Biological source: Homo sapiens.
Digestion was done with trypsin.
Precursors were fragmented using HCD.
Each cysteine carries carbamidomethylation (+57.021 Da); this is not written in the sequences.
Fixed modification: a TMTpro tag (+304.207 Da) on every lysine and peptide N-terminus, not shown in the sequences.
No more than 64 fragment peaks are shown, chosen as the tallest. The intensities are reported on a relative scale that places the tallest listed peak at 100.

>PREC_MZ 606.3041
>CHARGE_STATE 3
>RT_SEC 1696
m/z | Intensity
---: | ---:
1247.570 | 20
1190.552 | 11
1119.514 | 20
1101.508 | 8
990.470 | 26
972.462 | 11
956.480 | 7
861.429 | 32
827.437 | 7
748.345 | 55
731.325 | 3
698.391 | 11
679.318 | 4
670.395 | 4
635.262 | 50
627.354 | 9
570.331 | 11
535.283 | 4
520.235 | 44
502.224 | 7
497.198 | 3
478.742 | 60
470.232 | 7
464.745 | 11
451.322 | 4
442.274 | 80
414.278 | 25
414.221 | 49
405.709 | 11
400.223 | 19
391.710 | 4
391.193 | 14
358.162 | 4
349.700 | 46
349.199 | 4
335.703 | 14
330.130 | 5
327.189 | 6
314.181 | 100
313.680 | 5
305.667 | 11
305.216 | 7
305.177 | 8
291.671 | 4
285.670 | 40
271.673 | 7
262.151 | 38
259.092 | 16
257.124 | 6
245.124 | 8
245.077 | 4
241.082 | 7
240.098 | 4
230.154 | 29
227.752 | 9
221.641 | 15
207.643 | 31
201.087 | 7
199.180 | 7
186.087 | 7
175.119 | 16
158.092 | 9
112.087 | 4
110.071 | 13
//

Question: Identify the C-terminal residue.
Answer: R, that is, arginine.

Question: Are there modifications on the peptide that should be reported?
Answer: No reportable modification.

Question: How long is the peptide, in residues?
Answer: The peptide has 13 residues.

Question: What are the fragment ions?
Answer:
  110.071 immonium H
  112.087 immonium R-NH3
  158.092 y1-NH3+
  175.119 y1+
  186.087 internal QG
  201.087 internal AE
  221.641 b1++
  241.082 internal EE-H2O
  245.077 internal DE
  245.124 y2-NH3+
  257.124 internal QGA
  259.092 internal EE
  262.151 y2+
  285.670 b2++
  305.177 b3-H2O++
  305.216 whole tag
  305.667 b3-NH3++
  314.181 b3++
  330.130 internal AEE
  349.700 b4++
  358.162 internal LDE
  391.193 y3+
  405.709 b5-NH3++
  414.221 b5++
  414.278 a1+
  442.274 b1+
  470.232 b6-NH3++
  478.742 b6++
  502.224 y4-H2O+
  520.235 y4+
  535.283 b7++
  570.331 b2+
  627.354 b3+
  635.262 y5+
  670.395 a4+
  679.318 y12-H2O++
  698.391 b4+
  731.325 y6-NH3+
  748.345 y6+
  827.437 b5+
  861.429 y7+
  956.480 b6+
  972.462 y8-H2O+
  990.470 y8+
  1101.508 y9-H2O+
  1119.514 y9+
  1190.552 y10+
  1247.570 y11+

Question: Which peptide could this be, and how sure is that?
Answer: {"HQGAEELLDEESR": 0.99}

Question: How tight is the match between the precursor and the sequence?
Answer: We calculate m/z 606.3047, so the error is -1.0 ppm.

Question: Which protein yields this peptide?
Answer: Coiled-coil domain-containing protein 93 (CCDC93, Q567U6), residues 185 to 197.

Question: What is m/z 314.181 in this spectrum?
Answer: m/z 314.181 is due to b3++, that is, the first 3 residues (HQG), charge 2+.

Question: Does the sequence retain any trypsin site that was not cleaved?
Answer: Zero missed sites.